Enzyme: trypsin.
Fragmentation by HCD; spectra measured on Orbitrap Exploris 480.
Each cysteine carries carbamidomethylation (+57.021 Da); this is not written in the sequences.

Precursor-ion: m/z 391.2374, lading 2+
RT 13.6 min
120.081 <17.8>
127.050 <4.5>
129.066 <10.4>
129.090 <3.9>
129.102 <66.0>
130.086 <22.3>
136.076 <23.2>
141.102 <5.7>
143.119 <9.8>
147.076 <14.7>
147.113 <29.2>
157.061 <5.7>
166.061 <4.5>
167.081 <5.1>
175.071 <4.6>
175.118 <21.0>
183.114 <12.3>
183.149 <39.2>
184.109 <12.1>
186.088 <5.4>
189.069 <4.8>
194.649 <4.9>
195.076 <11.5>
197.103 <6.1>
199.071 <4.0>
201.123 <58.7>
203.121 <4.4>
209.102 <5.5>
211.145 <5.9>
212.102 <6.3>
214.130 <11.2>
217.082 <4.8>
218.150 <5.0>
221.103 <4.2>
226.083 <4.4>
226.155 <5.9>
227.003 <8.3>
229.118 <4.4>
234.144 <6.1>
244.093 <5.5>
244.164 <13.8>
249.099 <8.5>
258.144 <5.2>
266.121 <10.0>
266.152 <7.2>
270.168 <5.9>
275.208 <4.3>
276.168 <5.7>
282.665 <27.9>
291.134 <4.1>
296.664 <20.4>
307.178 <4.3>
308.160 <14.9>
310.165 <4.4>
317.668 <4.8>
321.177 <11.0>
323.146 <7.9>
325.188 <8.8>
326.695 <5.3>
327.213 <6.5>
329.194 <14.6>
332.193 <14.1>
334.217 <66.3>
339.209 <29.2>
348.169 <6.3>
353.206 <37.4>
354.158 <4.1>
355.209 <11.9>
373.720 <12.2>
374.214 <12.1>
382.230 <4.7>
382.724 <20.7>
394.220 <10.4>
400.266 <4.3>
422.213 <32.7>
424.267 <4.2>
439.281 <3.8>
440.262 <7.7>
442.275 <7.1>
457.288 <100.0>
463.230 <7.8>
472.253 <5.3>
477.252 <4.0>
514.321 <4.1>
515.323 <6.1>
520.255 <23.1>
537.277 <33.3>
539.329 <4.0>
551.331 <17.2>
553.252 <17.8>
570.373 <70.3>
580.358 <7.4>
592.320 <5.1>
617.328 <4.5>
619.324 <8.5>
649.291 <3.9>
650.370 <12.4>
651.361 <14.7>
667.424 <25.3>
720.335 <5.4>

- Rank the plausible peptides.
  NPIGRPK
Probability: 0.99

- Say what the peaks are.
  129.102 -> y1-H2O | 130.086 -> y1-NH3 | 147.113 -> y1 | 184.109 -> a2 | 195.076 -> b2-NH3 | 212.102 -> b2 | 226.155 -> y2-H2O | 244.164 -> y2 | 307.178 -> b3-H2O | 308.160 -> b3-NH3 | 325.188 -> b3 | 327.213 -> int(IGR) | 334.217 -> y6^2 | 382.230 -> prec-H2O^2 | 382.724 -> prec-NH3^2 | 400.266 -> y3 | 424.267 -> int(PIGR) | 440.262 -> y4-NH3 | 457.288 -> y4 | 570.373 -> y5 | 667.424 -> y6

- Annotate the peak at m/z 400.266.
  m/z 400.266 is assigned as y3, that is, the last 3 residues (RPK), charge 1+.

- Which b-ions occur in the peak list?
  b2 and b3.

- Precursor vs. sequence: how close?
  The mass error is -0.5 ppm, as the calculated m/z is 391.2376.

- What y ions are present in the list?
  y1, y2, y3, y4, y5 and y6.